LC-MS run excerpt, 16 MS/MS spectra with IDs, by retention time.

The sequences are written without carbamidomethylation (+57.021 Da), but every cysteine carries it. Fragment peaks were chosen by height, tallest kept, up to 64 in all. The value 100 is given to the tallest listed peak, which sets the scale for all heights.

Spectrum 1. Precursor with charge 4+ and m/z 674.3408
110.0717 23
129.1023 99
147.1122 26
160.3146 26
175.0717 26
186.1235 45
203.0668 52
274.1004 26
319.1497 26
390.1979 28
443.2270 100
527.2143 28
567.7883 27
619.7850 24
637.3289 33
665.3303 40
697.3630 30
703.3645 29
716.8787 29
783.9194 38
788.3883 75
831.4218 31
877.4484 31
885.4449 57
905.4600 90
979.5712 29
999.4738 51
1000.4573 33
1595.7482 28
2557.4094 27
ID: SDAEGKPARQGKLEVEGGPGEQAQQK - probable
Precursor error: -1.0 ppm; Share of listed intensity explained: 59%; Bond coverage: 7 of 25; Source protein: Transcription elongation factor A protein-like 5 (Tceal5, Q8CCT4); Residues whose order the peaks leave open: S1-D2, E4-V15, G20-Q25
Matched peaks:
- 147.1122: y1 +K
- 788.3883: y7
- 885.4449: y8 +P
- 443.2270: y8 2+
- 999.4738: y10 +GG
- 831.4218: y24 3+
- 203.0668: b2 +SD
- 274.1004: b3 +A
- 783.9194: b15 2+
- 905.4600: b18 2+ +EGG
- 129.1023: y1-H2O
- 175.0717: a2
- 186.1235: int(GK)

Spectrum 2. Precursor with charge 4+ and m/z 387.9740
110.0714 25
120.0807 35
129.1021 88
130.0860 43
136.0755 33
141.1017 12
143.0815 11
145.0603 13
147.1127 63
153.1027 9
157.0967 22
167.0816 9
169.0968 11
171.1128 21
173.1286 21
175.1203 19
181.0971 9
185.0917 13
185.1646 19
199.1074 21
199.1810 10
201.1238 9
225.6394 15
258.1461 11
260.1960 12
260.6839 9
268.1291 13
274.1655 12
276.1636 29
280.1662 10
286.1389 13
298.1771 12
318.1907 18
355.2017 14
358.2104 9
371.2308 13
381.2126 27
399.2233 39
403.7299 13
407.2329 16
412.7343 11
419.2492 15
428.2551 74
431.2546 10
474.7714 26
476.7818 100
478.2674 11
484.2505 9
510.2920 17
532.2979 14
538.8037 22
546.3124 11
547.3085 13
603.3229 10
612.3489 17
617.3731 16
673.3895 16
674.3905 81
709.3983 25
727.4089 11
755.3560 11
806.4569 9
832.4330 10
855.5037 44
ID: TPSLPTPPTREPKK - probable
Precursor error: -0.2 ppm; Share of listed intensity explained: 49%; Bond coverage: 6 of 13; Residues whose order the peaks leave open: T1-P2, P5-T6, P8-K13
Matched peaks:
- 147.1127: y1 +K
- 855.5037: y7
- 428.2551: y7 2+
- 476.7818: y8 2+ +P
- 318.1907: y8 3+
- 199.1074: b2 +TP
- 286.1389: b3 +S
- 399.2233: b4 +L
- 129.1021: y1-H2O
- 130.0860: y1-NH3
- 419.2492: y7-H2O 2+
- 181.0971: b2-H2O
- 268.1291: b3-H2O
- 381.2126: b4-H2O
- 478.2674: b5-H2O
- 171.1128: a2
- 258.1461: a3
- 371.2308: a4
- 280.1662: int(PSL-H2O)
- 298.1771: int(PSL)
- 484.2505: int(PTRE)
- 709.3983: int(PTREPK)

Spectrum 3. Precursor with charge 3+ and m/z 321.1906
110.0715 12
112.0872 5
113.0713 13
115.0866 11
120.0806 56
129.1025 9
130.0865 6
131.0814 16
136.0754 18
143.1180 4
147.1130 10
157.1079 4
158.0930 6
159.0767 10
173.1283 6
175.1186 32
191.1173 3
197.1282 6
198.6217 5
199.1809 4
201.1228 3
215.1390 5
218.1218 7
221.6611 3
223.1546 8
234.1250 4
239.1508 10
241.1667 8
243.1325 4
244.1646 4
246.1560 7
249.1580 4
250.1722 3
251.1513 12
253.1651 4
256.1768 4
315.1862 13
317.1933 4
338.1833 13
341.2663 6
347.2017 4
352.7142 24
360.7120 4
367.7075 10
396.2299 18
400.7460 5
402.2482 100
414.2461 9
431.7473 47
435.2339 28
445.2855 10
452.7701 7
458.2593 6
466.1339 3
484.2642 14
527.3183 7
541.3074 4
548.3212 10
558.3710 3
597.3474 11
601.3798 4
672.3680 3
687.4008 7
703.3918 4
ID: GTVRLPYR - confident
Precursor error: -0.5 ppm; Share of listed intensity explained: 49%; Bond coverage: 7 of 7; Residues whose order the peaks leave open: none
Matched peaks:
- 175.1186: y1 +R
- 338.1833: y2 +Y
- 435.2339: y3 +P
- 218.1218: y3 2+
- 548.3212: y4 +L
- 352.7142: y5 2+ +R
- 402.2482: y6 2+ +V
- 452.7701: y7 2+ +T
- 159.0767: b2 +GT
- 414.2461: b4 +VR
- 157.1079: y1-H2O
- 158.0930: y1-NH3
- 687.4008: y5-NH3
- 396.2299: b4-H2O
- 198.6217: b4-H2O 2+
- 131.0814: a2
- 315.1862: p-H2O 3+
- 173.1283: int(TV-CO)
- 201.1228: int(TV)
- 256.1768: int(VR)
- 112.0872: immonium R-NH3
- 136.0754: immonium Y

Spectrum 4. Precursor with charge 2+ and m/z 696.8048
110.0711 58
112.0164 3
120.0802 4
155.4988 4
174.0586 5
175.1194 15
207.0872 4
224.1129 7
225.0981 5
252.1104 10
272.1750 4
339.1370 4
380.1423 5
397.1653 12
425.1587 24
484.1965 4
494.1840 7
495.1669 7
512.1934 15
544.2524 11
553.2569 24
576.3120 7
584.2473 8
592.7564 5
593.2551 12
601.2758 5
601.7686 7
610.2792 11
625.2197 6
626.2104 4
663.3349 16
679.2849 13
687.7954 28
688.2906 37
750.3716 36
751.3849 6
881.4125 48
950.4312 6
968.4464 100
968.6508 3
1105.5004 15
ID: [Acetyl]-MNHSMSSGSGSLR - confident
Precursor error: +2.1 ppm; Share of listed intensity explained: 88%; Bond coverage: 8 of 12; Residues whose order the peaks leave open: G8-L12
Matched peaks:
- 175.1194: y1 +R
- 576.3120: y6
- 663.3349: y7 +S
- 750.3716: y8 +S
- 881.4125: y9 +M
- 968.4464: y10 +S
- 1105.5004: y11 +H
- 553.2569: y11 2+
- 610.2792: y12 2+ +N
- 174.0586: b1 +[Acetyl]-M
- 425.1587: b3 +NH
- 512.1934: b4 +S
- 950.4312: y10-H2O
- 544.2524: y11-H2O 2+
- 601.2758: y12-H2O 2+
- 601.7686: y12-NH3 2+
- 494.1840: b4-H2O
- 495.1669: b4-NH3
- 625.2197: b5-H2O
- 626.2104: b5-NH3
- 397.1653: a3
- 484.1965: a4
- 687.7954: p-H2O 2+
- 688.2906: p-NH3 2+
- 207.0872: int(HS-H2O)
- 224.1129: int(NH-CO)
- 225.0981: int(HS)
- 252.1104: int(NH)
- 110.0711: immonium H

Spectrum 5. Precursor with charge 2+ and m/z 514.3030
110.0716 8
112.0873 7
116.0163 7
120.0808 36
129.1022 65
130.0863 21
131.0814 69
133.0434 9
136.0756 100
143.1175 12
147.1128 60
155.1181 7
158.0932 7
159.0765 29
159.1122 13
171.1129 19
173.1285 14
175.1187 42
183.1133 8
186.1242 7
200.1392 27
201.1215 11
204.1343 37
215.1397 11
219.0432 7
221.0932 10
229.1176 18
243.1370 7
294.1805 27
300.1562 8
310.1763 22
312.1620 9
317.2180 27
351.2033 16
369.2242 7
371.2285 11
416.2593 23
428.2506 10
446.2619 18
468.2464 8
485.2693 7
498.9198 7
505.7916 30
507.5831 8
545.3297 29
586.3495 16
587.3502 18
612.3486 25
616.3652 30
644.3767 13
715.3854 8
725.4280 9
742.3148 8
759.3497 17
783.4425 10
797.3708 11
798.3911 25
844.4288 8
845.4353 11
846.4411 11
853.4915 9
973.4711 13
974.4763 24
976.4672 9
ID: NLRLDLQR - probable
Precursor error: -1.9 ppm; Share of listed intensity explained: 17%; Bond coverage: 4 of 7; Source protein: 26S proteasome non-ATPase regulatory subunit 5 (Psmd5, Q8BJY1); Residues whose order the peaks leave open: N1-R3, L4-D5
Matched peaks:
- 175.1187: y1 +R
- 416.2593: y3 +LQ
- 644.3767: y5 +LD
- 612.3486: b5
- 725.4280: b6 +L
- 853.4915: b7 +Q
- 158.0932: y1-NH3
- 783.4425: y6-NH3
- 200.1392: a2
- 505.7916: p-NH3 2+
- 112.0873: immonium R-NH3

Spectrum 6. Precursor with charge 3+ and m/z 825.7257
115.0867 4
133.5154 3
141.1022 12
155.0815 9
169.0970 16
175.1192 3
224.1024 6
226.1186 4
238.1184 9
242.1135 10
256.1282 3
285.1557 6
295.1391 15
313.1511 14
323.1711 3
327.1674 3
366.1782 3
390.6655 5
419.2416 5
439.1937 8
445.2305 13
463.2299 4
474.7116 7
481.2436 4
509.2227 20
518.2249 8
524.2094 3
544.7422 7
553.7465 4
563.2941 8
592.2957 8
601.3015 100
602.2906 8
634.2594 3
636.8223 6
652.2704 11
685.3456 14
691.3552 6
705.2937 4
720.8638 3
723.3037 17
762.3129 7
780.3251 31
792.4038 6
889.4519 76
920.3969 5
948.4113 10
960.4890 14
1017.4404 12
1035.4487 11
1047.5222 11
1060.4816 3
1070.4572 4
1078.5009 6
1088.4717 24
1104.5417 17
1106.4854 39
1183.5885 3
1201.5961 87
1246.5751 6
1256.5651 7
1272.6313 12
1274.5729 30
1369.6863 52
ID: EEHGAQAGPASAPAPGSAPTQGSPFR - confident
Precursor error: -0.9 ppm; Share of listed intensity explained: 93%; Bond coverage: 19 of 25; Source protein: Rho guanine nucleotide exchange factor 33 (Arhgef33, Q8BW86); Residues whose order the peaks leave open: E1-A5, G22-S23, P24-F25
Matched peaks:
- 175.1192: y1 +R
- 419.2416: y3 +PF
- 563.2941: y5 +GS
- 691.3552: y6 +Q
- 792.4038: y7 +T
- 889.4519: y8 +P
- 445.2305: y8 2+
- 960.4890: y9 +A
- 1047.5222: y10 +S
- 1104.5417: y11 +G
- 1201.5961: y12 +P
- 601.3015: y12 2+
- 1272.6313: y13 +A
- 636.8223: y13 2+
- 1369.6863: y14 +P
- 685.3456: y14 2+
- 720.8638: y15 2+ +A
- 524.2094: b5
- 652.2704: b6 +Q
- 723.3037: b7 +A
- 780.3251: b8 +G
- 390.6655: b8 2+
- 439.1937: b9 2+ +P
- 948.4113: b10 +A
- 474.7116: b10 2+
- 1035.4487: b11 +S
- 518.2249: b11 2+
- 1106.4854: b12 +A
- 553.7465: b12 2+
- 1274.5729: b14 +PA
- 1183.5885: y12-H2O
- 592.2957: y12-H2O 2+
- 634.2594: b6-H2O
- 705.2937: b7-H2O
- 762.3129: b8-H2O
- 1017.4404: b11-H2O
- 509.2227: b11-H2O 2+
- 1088.4717: b12-H2O
- 544.7422: b12-H2O 2+
- 1256.5651: b14-H2O
- 1246.5751: a14
- 141.1022: int(PA-CO)
- 155.0815: int(GP)
- 169.0970: int(PA)
- 224.1024: int(PGS-H2O)
- 226.1186: int(AGP)
- 238.1184: int(PAS-H2O)
- 242.1135: int(PGS)
- 256.1282: int(PAS)
- 313.1511: int(GPAS)
- 323.1711: int(PAPG)
- 327.1674: int(PTQ)
- 481.2436: int(PAPGSA)

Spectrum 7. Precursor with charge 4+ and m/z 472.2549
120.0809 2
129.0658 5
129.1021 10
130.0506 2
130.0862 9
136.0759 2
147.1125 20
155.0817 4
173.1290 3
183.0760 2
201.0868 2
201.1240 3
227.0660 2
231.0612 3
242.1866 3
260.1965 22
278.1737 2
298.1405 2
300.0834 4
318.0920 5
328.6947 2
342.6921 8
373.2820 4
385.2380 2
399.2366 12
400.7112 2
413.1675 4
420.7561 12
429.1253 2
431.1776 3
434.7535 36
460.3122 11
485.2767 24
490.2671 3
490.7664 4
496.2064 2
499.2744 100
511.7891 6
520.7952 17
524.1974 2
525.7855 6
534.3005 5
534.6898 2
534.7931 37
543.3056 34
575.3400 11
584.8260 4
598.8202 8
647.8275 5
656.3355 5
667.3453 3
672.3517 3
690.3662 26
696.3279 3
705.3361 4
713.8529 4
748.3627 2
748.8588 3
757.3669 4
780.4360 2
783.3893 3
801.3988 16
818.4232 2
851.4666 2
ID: RIERELAEAQDDSILK - confident
Precursor error: -0.0 ppm; Share of listed intensity explained: 74%; Bond coverage: 12 of 15; Source protein: ATP synthase F(0) complex subunit e, mitochondrial (Atp5me, Q06185); Residues whose order the peaks leave open: R1-E3, L6-A7
Matched peaks:
- 147.1125: y1 +K
- 260.1965: y2 +L
- 373.2820: y3 +I
- 460.3122: y4 +S
- 575.3400: y5 +D
- 690.3662: y6 +D
- 818.4232: y7 +Q
- 399.2366: b3 +RIE
- 278.1737: b4 2+ +R
- 342.6921: b5 2+ +E
- 434.7535: b7 2+ +LA
- 499.2744: b8 2+ +E
- 534.7931: b9 2+ +A
- 598.8202: b10 2+ +Q
- 656.3355: b11 2+ +D
- 713.8529: b12 2+ +D
- 757.3669: b13 2+ +S
- 129.1021: y1-H2O
- 130.0862: y1-NH3
- 242.1866: y2-H2O
- 672.3517: y6-H2O
- 801.3988: y7-NH3
- 400.7112: y7-H2O 2+
- 667.3453: b5-NH3
- 780.4360: b6-NH3
- 851.4666: b7-NH3
- 490.2671: b8-H2O 2+
- 490.7664: b8-NH3 2+
- 525.7855: b9-H2O 2+
- 647.8275: b11-NH3 2+
- 705.3361: b12-NH3 2+
- 748.3627: b13-H2O 2+
- 748.8588: b13-NH3 2+
- 173.1290: int(SI-CO)
- 183.0760: int(AE-H2O)
- 201.0868: int(AE)
- 201.1240: int(SI)
- 231.0612: int(DD)
- 300.0834: int(DDS-H2O)
- 318.0920: int(DDS)
- 431.1776: int(DDSI)

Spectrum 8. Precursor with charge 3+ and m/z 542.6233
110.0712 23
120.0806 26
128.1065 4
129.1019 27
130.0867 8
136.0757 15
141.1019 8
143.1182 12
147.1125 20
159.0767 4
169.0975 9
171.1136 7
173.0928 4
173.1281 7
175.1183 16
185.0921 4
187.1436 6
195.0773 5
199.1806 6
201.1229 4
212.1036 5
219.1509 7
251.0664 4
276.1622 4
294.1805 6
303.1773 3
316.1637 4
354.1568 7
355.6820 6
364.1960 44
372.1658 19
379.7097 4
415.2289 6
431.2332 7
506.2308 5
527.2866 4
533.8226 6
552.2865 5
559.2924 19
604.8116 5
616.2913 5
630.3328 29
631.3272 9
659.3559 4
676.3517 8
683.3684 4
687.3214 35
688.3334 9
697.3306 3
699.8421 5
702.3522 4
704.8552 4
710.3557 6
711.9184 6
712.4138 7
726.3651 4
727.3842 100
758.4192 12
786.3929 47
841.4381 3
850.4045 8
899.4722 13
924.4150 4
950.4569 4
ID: SFHPFAVLPAQQQR - confident
Precursor error: +0.4 ppm; Share of listed intensity explained: 62%; Bond coverage: 10 of 13; Source protein: Gasdermin-E (Gsdme, Q9Z2D3); Residues whose order the peaks leave open: S1-H3, P4-F5
Matched peaks:
- 175.1183: y1 +R
- 303.1773: y2 +Q
- 431.2332: y3 +Q
- 559.2924: y4 +Q
- 630.3328: y5 +A
- 727.3842: y6 +P
- 364.1960: y6 2+
- 372.1658: b3 +SFH
- 616.2913: b5 +PF
- 687.3214: b6 +A
- 786.3929: b7 +V
- 899.4722: b8 +L
- 726.3651: b13 2+
- 710.3557: y6-NH3
- 355.6820: y6-NH3 2+
- 354.1568: b3-H2O
- 141.1019: int(PA-CO)
- 143.1182: int(AV-CO)
- 169.0975: int(PA)
- 171.1136: int(AV)
- 316.1637: int(PFA)
- 110.0712: immonium H
- 120.0806: immonium F

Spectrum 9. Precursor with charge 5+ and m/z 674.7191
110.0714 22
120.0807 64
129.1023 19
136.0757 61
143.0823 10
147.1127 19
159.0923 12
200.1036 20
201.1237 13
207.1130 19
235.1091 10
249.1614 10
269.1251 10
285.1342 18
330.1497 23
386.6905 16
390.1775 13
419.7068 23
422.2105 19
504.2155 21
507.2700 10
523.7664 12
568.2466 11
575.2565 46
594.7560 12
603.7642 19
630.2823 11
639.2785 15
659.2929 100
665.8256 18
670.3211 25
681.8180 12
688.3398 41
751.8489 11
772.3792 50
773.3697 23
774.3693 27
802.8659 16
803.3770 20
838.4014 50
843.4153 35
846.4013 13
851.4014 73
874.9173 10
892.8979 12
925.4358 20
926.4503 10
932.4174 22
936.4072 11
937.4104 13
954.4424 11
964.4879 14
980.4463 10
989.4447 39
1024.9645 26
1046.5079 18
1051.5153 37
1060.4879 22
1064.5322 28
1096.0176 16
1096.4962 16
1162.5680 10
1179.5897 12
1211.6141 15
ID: RAEMNGLAAQGRYEGSGDGGAAAQSLYIANHAY - confident
Precursor error: -0.0 ppm; Share of listed intensity explained: 59%; Bond coverage: 18 of 32; Source protein: Fructose-bisphosphate aldolase C (Aldoc, P05063); Residues whose order the peaks leave open: R1-G6, A9-E14, G15-S16, H31-Y33
Matched peaks:
- 390.1775: y3 +HAY
- 504.2155: y4 +N
- 575.2565: y5 +A
- 688.3398: y6 +I
- 851.4014: y7 +Y
- 964.4879: y8 +L
- 1051.5153: y9 +S
- 1179.5897: y10 +Q
- 659.2929: b6
- 330.1497: b6 2+
- 772.3792: b7 +L
- 386.6905: b7 2+
- 843.4153: b8 +A
- 422.2105: b8 2+
- 774.3693: b14 2+
- 846.4013: b16 2+ +GS
- 874.9173: b17 2+ +G
- 932.4174: b18 2+ +D
- 989.4447: b20 2+ +GG
- 1024.9645: b21 2+ +A
- 1060.4879: b22 2+ +A
- 1096.0176: b23 2+ +A
- 235.1091: y2-H2O
- 1162.5680: y10-NH3
- 802.8659: y16-NH3 2+
- 980.4463: b20-H2O 2+
- 143.0823: int(AA)
- 200.1036: int(AQ)
- 201.1237: int(SL)
- 110.0714: immonium H
- 136.0757: immonium Y

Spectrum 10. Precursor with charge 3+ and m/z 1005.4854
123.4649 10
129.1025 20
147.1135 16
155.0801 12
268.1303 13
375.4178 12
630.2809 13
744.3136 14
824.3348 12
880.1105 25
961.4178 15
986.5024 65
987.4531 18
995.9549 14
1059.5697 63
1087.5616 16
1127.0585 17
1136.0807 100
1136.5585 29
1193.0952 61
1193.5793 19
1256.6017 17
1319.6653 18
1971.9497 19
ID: GMMGPGVNPTTPESDENLKPSLSAEIQSK - probable
Precursor error: -1.0 ppm; Share of listed intensity explained: 72%; Bond coverage: 7 of 28; Source protein: Rho guanine nucleotide exchange factor 33 (Arhgef33, Q8BW86); Residues whose order the peaks leave open: G1-G4, P5-V7, P12-K19, P20-S28
Matched peaks:
- 147.1135: y1 +K
- 1059.5697: y10
- 1971.9497: y18
- 986.5024: y18 2+
- 1087.5616: y20 2+ +TT
- 1136.0807: y21 2+ +P
- 1193.0952: y22 2+ +N
- 1319.6653: y25 2+ +PGV
- 630.2809: b7
- 744.3136: b8 +N
- 129.1025: y1-H2O
- 1127.0585: y21-H2O 2+
- 824.3348: b9-NH3
- 155.0801: int(GP)

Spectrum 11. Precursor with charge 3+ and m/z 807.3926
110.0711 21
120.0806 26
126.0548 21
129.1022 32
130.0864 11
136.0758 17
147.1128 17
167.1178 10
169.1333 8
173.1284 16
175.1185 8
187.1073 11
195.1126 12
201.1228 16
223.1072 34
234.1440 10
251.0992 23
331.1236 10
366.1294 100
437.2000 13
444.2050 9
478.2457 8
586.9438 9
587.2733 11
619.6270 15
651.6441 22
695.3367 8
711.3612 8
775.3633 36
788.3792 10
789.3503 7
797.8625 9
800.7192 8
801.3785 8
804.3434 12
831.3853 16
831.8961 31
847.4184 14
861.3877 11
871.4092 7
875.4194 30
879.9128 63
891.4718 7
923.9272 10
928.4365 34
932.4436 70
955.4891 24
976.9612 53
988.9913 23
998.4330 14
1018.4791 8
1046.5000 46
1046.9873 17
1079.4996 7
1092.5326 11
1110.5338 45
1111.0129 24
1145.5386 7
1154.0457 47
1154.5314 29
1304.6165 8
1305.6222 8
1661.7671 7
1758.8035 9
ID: ISGADINSICQESGMLAVRENR - probable
Precursor error: -1.0 ppm; Share of listed intensity explained: 33%; Bond coverage: 10 of 21; Residues whose order the peaks leave open: G3-A4, Q11-N21
Matched peaks:
- 175.1185: y1 +R
- 695.3367: y12 2+
- 775.3633: y13 2+ +C
- 831.8961: y14 2+ +I
- 875.4194: y15 2+ +S
- 932.4436: y16 2+ +N
- 988.9913: y17 2+ +I
- 1046.5000: y18 2+ +D
- 1110.5338: y20 2+ +GA
- 1154.0457: y21 2+ +S
- 201.1228: b2 +IS
- 444.2050: b5 +GAD
- 923.9272: y16-NH3 2+
- 1145.5386: y21-NH3 2+
- 173.1284: a2
- 801.3785: p-H2O 3+
- 331.1236: int(SGAD)
Probable second peptide in the scan: SYDVPPPPMEPDHPFYSNISK [z=3] - y1 147.1128, y2 234.1440, b3 366.1294, y6 711.3612, y8 955.4891, y11 1304.6165, y14 1661.7671, y15 1758.8035

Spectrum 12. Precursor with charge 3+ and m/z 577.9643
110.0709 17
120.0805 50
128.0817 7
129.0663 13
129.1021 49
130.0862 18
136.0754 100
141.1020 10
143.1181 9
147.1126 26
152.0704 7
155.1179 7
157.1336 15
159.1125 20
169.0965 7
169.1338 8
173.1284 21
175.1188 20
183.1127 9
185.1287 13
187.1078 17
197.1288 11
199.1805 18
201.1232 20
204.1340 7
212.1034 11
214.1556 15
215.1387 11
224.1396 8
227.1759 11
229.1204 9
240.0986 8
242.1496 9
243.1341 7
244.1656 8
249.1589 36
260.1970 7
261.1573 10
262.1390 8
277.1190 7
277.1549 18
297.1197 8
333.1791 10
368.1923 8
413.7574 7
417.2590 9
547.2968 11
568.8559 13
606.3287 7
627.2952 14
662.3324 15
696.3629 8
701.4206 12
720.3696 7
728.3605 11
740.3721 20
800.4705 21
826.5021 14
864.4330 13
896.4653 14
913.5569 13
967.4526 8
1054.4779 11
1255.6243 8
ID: LYTVDYLSNM[Oxidation]VGGRK - probable
Precursor error: +2.8 ppm; Share of listed intensity explained: 31%; Bond coverage: 5 of 14; Source protein: Bleomycin hydrolase (Blmh, Q8R016); Residues whose order the peaks leave open: L1-Y2, T3-V4, D5-L7, S8-V11, G12-R14
Matched peaks:
- 147.1126: y1 +K
- 417.2590: y4 +GGR
- 864.4330: y8
- 1255.6243: y11 +DYL
- 728.3605: y13 2+ +TV
- 277.1549: b2 +LY
- 129.1021: y1-H2O
- 130.0862: y1-NH3
- 696.3629: y13-CH4SO 2+
- 249.1589: a2
- 136.0754: immonium Y

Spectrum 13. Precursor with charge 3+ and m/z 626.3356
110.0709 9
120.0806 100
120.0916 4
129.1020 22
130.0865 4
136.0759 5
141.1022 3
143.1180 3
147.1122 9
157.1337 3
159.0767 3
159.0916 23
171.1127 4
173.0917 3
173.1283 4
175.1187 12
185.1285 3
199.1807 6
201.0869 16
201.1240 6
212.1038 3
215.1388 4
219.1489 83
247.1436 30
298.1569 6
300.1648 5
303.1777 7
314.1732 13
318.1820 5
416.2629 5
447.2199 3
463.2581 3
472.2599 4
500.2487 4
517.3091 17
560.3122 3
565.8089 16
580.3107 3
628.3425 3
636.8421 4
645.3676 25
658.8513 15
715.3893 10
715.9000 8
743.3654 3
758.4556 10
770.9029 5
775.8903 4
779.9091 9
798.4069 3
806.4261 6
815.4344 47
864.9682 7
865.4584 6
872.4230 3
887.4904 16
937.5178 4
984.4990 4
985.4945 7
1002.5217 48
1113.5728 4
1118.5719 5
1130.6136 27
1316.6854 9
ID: FVAELWKDEIQTIQR isolated at M+1 - probable
Share of listed intensity explained: 82%; Bond coverage: 14 of 14; Residues whose order the peaks leave open: none
Matched peaks:
- 175.1187: y1 +R
- 303.1777: y2 +Q
- 416.2629: y3 +I
- 517.3091: y4 +T
- 645.3676: y5 +Q
- 758.4556: y6 +I
- 887.4904: y7 +E
- 1002.5217: y8 +D
- 1130.6136: y9 +K
- 565.8089: y9 2+
- 1316.6854: y10 +W
- 658.8513: y10 2+
- 715.3893: y11 2+ +L
- 779.9091: y12 2+ +E
- 815.4344: y13 2+ +A
- 864.9682: y14 2+ +V
- 247.1436: b2 +FV
- 318.1820: b3 +A
- 447.2199: b4 +E
- 560.3122: b5 +L
- 628.3425: y5-NH3
- 984.4990: y8-H2O
- 985.4945: y8-NH3
- 1113.5728: y9-NH3
- 770.9029: y12-H2O 2+
- 806.4261: y13-H2O 2+
- 300.1648: b3-H2O
- 219.1489: a2
- 143.1180: int(VA-CO)
- 171.1127: int(VA)
- 173.0917: int(AE-CO)
- 201.0869: int(AE)
- 215.1388: int(TI)
- 314.1732: int(AEL)
- 500.2487: int(AELW)
- 120.0806: immonium F
- 159.0916: immonium W

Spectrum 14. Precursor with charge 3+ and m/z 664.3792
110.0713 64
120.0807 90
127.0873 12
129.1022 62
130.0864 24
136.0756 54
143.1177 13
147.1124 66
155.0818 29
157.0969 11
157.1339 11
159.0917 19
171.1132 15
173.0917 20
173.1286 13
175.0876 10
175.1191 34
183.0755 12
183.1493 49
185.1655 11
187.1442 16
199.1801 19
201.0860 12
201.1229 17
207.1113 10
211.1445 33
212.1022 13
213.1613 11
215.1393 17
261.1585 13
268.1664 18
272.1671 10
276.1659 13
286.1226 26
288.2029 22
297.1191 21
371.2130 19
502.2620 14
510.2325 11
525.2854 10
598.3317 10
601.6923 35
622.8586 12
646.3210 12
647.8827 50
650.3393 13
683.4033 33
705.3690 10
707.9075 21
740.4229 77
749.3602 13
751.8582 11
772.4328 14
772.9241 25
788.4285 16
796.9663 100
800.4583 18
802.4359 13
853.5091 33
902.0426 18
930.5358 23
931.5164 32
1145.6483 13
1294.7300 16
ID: MGPLINAPHLERVLGFVK - probable
Precursor error: -1.4 ppm; Share of listed intensity explained: 46%; Bond coverage: 8 of 17; Source protein: 4-trimethylaminobutyraldehyde dehydrogenase (Aldh9a1, Q9JLJ2); Residues whose order the peaks leave open: P8-V17
Matched peaks:
- 147.1124: y1 +K
- 647.8827: y11 2+
- 683.4033: y12 2+ +A
- 740.4229: y13 2+ +N
- 796.9663: y14 2+ +I
- 853.5091: y15 2+ +L
- 902.0426: y16 2+ +P
- 601.6923: y16 3+
- 930.5358: y17 2+ +G
- 286.1226: b3 +MGP
- 129.1022: y1-H2O
- 130.0864: y1-NH3
- 268.1664: int(GPL)
- 110.0713: immonium H
- 120.0807: immonium F

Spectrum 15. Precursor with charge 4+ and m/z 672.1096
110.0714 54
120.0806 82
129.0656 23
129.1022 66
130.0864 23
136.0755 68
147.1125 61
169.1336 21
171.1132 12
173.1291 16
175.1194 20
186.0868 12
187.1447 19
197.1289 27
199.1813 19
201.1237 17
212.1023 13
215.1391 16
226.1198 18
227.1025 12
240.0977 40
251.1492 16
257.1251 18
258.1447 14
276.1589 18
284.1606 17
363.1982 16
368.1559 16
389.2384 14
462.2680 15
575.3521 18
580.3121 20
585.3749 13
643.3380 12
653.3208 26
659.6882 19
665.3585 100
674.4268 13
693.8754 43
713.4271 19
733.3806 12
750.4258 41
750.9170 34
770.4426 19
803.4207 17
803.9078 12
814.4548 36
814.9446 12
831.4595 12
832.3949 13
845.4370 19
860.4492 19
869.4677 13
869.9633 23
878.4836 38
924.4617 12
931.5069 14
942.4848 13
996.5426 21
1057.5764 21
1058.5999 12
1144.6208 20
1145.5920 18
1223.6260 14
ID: RITTIQGPEPGALQEYEQVLVSTR - confident
Precursor error: -1.5 ppm; Share of listed intensity explained: 18%; Bond coverage: 12 of 23; Source protein: Ankyrin-1 (Ank1, Q02357); Residues whose order the peaks leave open: R1-I5, P8-E9, P10-Q14, E15-Y16, S22-T23
Matched peaks:
- 175.1194: y1 +R
- 363.1982: y3 +ST
- 462.2680: y4 +V
- 575.3521: y5 +L
- 674.4268: y6 +V
- 931.5069: y8 +EQ
- 1223.6260: y10 +EY
- 845.4370: y15 2+
- 585.3749: b5
- 713.4271: b6 +Q
- 770.4426: b7 +G
- 996.5426: b9 +PE
- 942.4848: b17 2+
- 136.0755: immonium Y

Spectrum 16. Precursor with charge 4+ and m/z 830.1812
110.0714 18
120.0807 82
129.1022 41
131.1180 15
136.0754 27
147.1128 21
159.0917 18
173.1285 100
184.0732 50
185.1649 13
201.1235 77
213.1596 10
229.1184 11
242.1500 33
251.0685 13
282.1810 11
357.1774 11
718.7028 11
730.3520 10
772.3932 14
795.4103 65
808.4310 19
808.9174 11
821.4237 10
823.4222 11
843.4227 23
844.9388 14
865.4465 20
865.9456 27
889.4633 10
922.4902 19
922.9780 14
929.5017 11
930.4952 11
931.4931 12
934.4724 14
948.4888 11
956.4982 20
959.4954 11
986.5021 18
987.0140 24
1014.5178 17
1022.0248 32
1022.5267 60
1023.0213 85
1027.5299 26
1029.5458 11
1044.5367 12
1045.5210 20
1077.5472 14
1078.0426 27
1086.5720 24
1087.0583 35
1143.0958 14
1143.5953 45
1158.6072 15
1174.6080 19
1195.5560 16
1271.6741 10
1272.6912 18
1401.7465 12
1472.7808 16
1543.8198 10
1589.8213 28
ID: MRDIAGQALAFVQDLVPALLNFHTYTEQR - probable
Precursor error: -2.1 ppm; Share of listed intensity explained: 33%; Bond coverage: 9 of 28; Source protein: Protein phosphatase 1 regulatory subunit 21 (Ppp1r21, Q3TDD9); Residues whose order the peaks leave open: M1-A8, D14-L15, P17-L20, N21-R29
Matched peaks:
- 1195.5560: y9
- 1589.8213: y13
- 795.4103: y13 2+
- 844.9388: y14 2+ +V
- 1023.0213: y17 2+ +QDL
- 843.4227: b8
- 956.4982: b9 +L
- 1027.5299: b10 +A
- 1174.6080: b11 +F
- 1401.7465: b13 +VQ
- 1014.5178: y17-NH3 2+
- 242.1500: int(IAG)
- 282.1810: int(PAL)
- 357.1774: int(QDL)
- 110.0714: immonium H
- 120.0807: immonium F
- 136.0754: immonium Y

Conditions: Organisms in this study: Homo sapiens and Mus musculus. The sample: strain: C57BL/6; material: cerebellum; genotype: wild type; extract: whole tissue lysate (8 M urea); method: Orbitrap Exploris 480. Protein digestion was performed with trypsin. Fragmentation = HCD.